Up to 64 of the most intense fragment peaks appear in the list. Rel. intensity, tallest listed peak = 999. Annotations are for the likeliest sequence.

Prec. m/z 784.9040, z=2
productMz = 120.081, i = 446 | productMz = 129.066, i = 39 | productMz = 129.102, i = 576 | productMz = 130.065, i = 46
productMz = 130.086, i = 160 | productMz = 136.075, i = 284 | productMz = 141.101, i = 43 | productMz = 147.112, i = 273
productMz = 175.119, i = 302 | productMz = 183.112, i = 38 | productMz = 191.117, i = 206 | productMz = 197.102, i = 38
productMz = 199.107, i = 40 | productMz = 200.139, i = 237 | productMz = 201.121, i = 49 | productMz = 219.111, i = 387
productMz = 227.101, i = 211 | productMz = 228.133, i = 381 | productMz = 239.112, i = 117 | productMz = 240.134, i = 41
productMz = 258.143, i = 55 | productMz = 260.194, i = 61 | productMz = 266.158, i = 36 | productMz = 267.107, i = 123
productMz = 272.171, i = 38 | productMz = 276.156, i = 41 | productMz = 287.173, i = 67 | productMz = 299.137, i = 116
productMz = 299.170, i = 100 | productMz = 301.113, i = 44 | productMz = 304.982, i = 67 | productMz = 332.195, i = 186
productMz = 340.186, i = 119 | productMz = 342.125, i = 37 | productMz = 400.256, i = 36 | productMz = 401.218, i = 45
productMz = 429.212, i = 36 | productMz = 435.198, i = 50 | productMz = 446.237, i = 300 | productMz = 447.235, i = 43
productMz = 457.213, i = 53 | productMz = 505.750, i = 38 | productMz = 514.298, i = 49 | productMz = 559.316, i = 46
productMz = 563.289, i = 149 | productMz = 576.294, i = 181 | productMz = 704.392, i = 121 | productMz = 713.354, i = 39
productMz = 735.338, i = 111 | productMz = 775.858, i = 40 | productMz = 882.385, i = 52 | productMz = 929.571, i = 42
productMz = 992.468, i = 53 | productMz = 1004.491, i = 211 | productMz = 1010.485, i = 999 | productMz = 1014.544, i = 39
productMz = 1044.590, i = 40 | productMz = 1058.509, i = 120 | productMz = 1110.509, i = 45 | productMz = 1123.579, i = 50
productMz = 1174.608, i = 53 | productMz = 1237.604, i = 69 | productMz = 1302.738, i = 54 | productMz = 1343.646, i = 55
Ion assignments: y1 +K 147.112, y2 +E 276.156, y5 +KGD 576.294, y6 +H 713.354, y8++ +EA 457.213, y9 +P 1010.485, y9++ 505.750, y10 +I 1123.579, y11 +N 1237.604, b2 +FA 219.111, b3 +I 332.195, b4 +N 446.237, b5 +I 559.316, y1-H2O 129.102, y1-NH3 130.086, y2-H2O 258.143, y9-H2O 992.468, b4-NH3 429.212, a2 191.117, int PE-CO 199.107, int IN-CO 200.139, int PE 227.101, int IN 228.133, int HK 266.158, int AIN 299.170, int IPE 340.186, int PEAH 435.198, int PEAHK 563.289, F immonium 120.081
Leading candidate: FAINIPEAHKGDEK
Conf.: 99%
Mods: none
Chemical formula: C70H109N19O22
Monoisotopic mass: 1567.7995 Da
Matched intensity: 67%
Bonds covered: 9 of 13
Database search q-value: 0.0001
Organism: Mus musculus
Precursor neutral mass: 1567.793 Da
Residues the ladder does not order: F1-A2, E7-A8, K10-D12

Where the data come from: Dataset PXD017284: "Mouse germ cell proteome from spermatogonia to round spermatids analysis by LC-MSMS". Sample from Mus musculus. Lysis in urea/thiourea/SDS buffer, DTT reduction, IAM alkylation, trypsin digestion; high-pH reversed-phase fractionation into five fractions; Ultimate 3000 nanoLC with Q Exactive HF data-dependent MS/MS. The sample: material: male germ cells; fraction: fraction 1. The proteins had been digested by trypsin. The spectra come from Q Exactive HF, and fragmentation was by HCD.